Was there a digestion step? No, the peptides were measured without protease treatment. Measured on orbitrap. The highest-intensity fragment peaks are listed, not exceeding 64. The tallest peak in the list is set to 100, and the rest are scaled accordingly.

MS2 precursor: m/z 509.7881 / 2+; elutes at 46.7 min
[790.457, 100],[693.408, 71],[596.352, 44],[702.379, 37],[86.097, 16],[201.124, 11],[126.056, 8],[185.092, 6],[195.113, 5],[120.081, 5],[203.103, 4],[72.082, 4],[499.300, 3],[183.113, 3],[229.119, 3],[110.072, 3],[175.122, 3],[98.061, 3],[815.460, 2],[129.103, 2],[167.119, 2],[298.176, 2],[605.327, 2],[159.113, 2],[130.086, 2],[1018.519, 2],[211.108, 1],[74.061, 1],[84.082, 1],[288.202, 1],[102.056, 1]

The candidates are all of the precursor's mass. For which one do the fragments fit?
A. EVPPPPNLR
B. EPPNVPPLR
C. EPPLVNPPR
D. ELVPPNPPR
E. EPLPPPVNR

EVPPPPNLR, labeled A. Matched ions (b and y): 7 for A, 2 for B, 1 for C, 1 for D and 1 for E.

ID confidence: firm, 99%
Marked peaks:
790.457  y7
693.408  y6
596.352  y5
86.097  immonium L/I
201.124  a2
195.113  internal-PP
72.082  immonium V
499.300  y4
229.119  b2
175.122  y1
167.119  internal-PP-CO
298.176  a3
211.108  b2-H2O
288.202  y2
102.056  a1